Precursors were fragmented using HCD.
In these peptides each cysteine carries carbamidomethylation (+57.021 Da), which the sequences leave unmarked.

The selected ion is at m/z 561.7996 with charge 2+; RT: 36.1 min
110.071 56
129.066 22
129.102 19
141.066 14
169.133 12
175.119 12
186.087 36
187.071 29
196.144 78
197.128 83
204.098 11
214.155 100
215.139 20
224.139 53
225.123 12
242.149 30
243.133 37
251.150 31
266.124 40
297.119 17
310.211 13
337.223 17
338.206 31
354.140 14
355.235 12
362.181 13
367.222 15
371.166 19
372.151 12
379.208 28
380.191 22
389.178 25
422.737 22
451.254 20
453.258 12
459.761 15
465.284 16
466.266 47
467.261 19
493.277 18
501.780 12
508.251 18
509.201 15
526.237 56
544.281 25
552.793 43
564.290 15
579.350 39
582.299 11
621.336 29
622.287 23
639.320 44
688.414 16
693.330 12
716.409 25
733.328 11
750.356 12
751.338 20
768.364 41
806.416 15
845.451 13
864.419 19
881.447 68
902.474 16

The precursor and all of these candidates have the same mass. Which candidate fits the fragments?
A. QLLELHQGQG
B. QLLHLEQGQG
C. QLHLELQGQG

A, namely QLLELHQGQG.

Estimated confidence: 99%
Peaks accounted for: 204.10 -> y2; 389.18 -> y4; 526.24 -> y5; 639.32 -> y6; 768.36 -> y7; 881.45 -> y8; 242.15 -> b2; 355.24 -> b3; 186.09 -> y2-H2O; 187.07 -> y2-NH3; 371.17 -> y4-H2O; 372.15 -> y4-NH3; 750.36 -> y7-H2O; 751.34 -> y7-NH3; 864.42 -> y8-NH3; 224.14 -> b2-H2O; 225.12 -> b2-NH3; 337.22 -> b3-H2O; 338.21 -> b3-NH3; 466.27 -> b4-H2O; 579.35 -> b5-H2O; 716.41 -> b6-H2O; 845.45 -> b7-NH3; 422.74 -> b7-H2O++; 902.47 -> b8-NH3; 214.16 -> a2; 552.79 -> parent-H2O++; 215.14 -> int(LE-CO); 243.13 -> int(LE); 251.15 -> int(LH); 266.12 -> int(HQ); 362.18 -> int(ELH-H2O); 379.21 -> int(LHQ); 380.19 -> int(ELH); 493.28 -> int(LELH); 508.25 -> int(ELHQ); 110.07 -> Imm-H